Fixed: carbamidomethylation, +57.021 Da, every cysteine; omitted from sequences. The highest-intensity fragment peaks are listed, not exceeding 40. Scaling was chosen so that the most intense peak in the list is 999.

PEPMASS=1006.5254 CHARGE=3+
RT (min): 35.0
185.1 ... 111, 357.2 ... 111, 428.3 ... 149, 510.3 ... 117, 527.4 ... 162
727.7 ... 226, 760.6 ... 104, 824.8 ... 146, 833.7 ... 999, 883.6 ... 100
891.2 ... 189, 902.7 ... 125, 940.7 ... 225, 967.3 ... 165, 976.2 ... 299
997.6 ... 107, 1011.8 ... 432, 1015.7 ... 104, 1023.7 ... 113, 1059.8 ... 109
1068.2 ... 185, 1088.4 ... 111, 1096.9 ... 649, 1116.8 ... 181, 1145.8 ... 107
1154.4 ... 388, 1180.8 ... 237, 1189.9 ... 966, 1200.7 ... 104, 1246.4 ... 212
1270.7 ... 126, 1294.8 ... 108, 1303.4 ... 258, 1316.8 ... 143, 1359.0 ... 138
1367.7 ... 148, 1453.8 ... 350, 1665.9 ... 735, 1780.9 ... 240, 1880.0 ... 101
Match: IAVENIADGLAAVDPDHEATIRENATALK
Estimated probability: 0.99
Mods: none | Monoisotopic mass: 3016.5465 Da | Mass error: +2.6 ppm | Explained intensity: 87% | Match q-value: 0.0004 | Neutral mass: 3016.554 Da
Peaks accounted for: y8 (902.7), y9 (1015.7), y10 (1116.8), y12 (1316.8), y13 (1453.8), y13++ (727.7), y15 (1665.9), y15++ (833.7), y16 (1780.9), y16++ (891.2), y17 (1880.0), y17++ (940.7), y18++ (976.2), y19++ (1011.8), y20++ (1068.2), y21++ (1096.9), y22++ (1154.4), y23++ (1189.9), y24++ (1246.4), y25++ (1303.4), y26++ (1367.7), b2 (185.1), b5 (527.4), b9 (883.6), y9-H2O (997.6), y18-H2O++ (967.3), y23-H2O++ (1180.8), y26-H2O++ (1359.0), b5-NH3 (510.3)

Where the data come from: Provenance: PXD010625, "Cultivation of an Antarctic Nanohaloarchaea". Sample details: run type: fraction series; organism: Candidatus Nanohaloarchaeum antarcticus with Halorubrum lacusprofundi (enrichment co-culture); material: cells (whole cell protein extract); extract: SDS-PAGE gel slice, in-gel trypsin digest; fraction: gel slice below 52 kDa. Peptides were produced with trypsin as the protease. Recorded on Orbitrap Fusion Lumos. Fragment masses are of low resolution, good to about 0.5 m/z.